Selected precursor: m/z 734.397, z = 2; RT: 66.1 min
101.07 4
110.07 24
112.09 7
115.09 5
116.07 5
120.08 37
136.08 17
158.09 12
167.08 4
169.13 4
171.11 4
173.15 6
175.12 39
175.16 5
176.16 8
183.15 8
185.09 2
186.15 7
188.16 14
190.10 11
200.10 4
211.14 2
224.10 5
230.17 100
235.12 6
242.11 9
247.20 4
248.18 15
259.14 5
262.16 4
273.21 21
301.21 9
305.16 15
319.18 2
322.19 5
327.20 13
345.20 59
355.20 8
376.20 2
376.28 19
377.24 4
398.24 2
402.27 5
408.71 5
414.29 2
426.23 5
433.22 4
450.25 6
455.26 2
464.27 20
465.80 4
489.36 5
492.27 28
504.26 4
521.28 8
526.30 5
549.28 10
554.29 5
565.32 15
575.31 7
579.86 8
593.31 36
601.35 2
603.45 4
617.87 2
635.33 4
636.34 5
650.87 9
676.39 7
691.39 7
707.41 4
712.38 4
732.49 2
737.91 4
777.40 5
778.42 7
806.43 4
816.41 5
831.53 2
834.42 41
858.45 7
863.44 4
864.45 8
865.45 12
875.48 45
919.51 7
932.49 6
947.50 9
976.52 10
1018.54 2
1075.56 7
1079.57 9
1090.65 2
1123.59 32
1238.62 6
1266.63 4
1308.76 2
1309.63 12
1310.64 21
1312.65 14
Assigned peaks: {"175.12": "y1 +R", "322.19": "y2 +F", "450.25": "y4 +GA", "521.28": "y5 +A", "691.39": "y7 +GI", "778.42": "y8 +S", "875.48": "y9 +P", "976.52": "y10 +T", "1123.59": "y11 +F", "345.20": "b1 +[+229.1629]-D", "492.27": "b2 +F", "593.31": "b3 +T", "777.40": "b5 +PS", "834.42": "b6 +G", "947.50": "b7 +I", "1018.54": "b8 +A", "1075.56": "b9 +G", "158.09": "y1-17", "305.16": "y2-17", "376.20": "y3-17", "433.22": "y4-17", "504.26": "y5-17", "858.45": "y9-17", "575.31": "b3-18", "816.41": "b6-18", "464.27": "a2", "565.32": "a3", "806.43": "a6", "919.51": "a7", "167.08": "PS-18 internal", "171.11": "GI internal", "185.09": "PS internal", "200.10": "AGA internal", "224.10": "PSG-18 internal", "242.11": "PSG internal", "355.20": "PSGI internal", "426.23": "PSGIA internal", "112.09": "immonium R-17", "120.08": "immonium F", "230.17": "intact tag"}
Putative peptide: [+229.1629]-DFTPSGIAGAFR [very strong, 99%]
Molecular formula: C64[13C]4H103N16[15N]O19 | Theoretical neutral mass: 1466.7721 Da | Intensity explained: 60% | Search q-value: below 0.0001

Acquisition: Taxon: Mus musculus. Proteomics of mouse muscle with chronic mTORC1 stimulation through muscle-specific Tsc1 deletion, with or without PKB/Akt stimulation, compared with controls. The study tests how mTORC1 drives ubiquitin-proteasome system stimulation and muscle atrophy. The sample: material: skeletal muscle. Proteins were cut into peptides with trypsin. MS/MS acquired on Q Exactive HF.